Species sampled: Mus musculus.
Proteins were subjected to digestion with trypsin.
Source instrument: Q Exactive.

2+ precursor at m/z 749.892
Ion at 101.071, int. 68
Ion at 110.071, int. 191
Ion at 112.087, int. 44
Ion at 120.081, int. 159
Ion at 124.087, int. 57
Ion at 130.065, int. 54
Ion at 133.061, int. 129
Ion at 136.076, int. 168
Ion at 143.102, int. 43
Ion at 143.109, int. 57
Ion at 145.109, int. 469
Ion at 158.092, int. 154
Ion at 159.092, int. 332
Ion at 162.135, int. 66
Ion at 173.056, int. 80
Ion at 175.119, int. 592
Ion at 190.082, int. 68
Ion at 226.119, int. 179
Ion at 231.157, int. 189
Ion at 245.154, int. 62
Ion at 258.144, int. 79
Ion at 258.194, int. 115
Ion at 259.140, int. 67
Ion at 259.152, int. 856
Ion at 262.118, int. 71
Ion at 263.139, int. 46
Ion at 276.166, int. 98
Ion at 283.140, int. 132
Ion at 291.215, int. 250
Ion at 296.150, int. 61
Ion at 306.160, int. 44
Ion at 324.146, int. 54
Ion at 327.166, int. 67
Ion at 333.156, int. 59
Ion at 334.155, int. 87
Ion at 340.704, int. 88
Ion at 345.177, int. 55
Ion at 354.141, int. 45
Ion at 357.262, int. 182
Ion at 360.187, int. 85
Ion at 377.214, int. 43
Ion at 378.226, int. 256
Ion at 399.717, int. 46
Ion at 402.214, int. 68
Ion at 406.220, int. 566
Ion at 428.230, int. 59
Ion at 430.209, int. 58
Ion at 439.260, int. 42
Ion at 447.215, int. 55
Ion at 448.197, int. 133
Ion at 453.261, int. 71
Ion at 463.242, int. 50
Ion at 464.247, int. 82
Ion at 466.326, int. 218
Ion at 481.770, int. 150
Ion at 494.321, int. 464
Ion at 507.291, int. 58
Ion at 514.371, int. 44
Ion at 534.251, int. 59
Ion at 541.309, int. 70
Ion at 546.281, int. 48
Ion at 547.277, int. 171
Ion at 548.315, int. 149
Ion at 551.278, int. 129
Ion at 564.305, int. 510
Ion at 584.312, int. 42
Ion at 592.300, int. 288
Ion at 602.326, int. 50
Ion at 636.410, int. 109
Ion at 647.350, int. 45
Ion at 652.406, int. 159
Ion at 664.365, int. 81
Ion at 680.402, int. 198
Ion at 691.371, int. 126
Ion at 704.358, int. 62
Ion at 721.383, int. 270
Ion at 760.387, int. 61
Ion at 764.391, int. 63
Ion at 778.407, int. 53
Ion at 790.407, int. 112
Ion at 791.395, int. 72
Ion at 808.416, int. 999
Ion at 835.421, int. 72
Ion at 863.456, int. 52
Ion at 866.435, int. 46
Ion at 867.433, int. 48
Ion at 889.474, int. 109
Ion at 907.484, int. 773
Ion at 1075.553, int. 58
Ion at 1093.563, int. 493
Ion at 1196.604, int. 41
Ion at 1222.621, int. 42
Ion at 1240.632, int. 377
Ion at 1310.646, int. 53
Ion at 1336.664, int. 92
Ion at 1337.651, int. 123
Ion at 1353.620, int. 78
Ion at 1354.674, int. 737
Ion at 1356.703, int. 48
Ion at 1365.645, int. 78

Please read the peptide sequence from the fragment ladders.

Precursor record: m/z 749.892 | charge 2+ | neutral mass 1497.769 Da.

y ions, from the C-terminus, starting at water plus a proton (19.018):
y1 175.119: +156.101 = R
y2 276.166: +101.047 = T
y3 377.214: +101.048 = T
y4 464.247: +87.033 = S
y5 551.278: +87.031 = S
y6 664.365: +113.087 = L/I
y7 721.383: +57.018 = G
y8 808.416: +87.033 = S
y9 907.484: +99.068 = V
y10 1093.563: +186.079 = W
y11 1240.632: +147.069 = F
Remainder from the last y ion to MH+: 258.14 = N with the terminal +144.10

The b-ion series, read from the N-terminus, with a start of 1.007 (one proton):
b1 259.152: +258.145 = N with the terminal +144.10
b2 406.220: +147.068 = F
b3 592.300: +186.080 = W
b4 691.371: +99.071 = V
b5 778.407: +87.036 = S
b6 835.421: +57.014 = G

Match = [iTRAQ4plex]-NFWVSGLSSTTR, mass (calc.) = 1497.770 Da. These steps cannot tell L from I.

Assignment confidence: 99%
Fragment assignments: imm(R-NH3) = 112.087; imm(F) = 120.081; whole tag = 145.109; y1-NH3 = 158.092; imm(W) = 159.092; y1 = 175.119; a1 = 231.157; internal SGL = 258.144; y2-NH3 = 259.140; b1 = 259.152; y2 = 276.166; internal FW-CO = 306.160; internal FW = 334.155; internal SGLS = 345.177; y3-NH3 = 360.187; y3 = 377.214; a2 = 378.226; b2 = 406.220; internal WVSG = 430.209; y4-NH3 = 447.215; y4 = 464.247; y5-NH3 = 534.251; y5 = 551.278; a3 = 564.305; b3 = 592.300; y6 = 664.365; b4 = 691.371; y7-NH3 = 704.358; y7 = 721.383; b5-H2O = 760.387; b5 = 778.407; y8-H2O = 790.407; y8-NH3 = 791.395; y8 = 808.416; b6 = 835.421; y9-H2O = 889.474; y9 = 907.484; y10-H2O = 1075.553; y10 = 1093.563; y11-H2O = 1222.621; y11 = 1240.632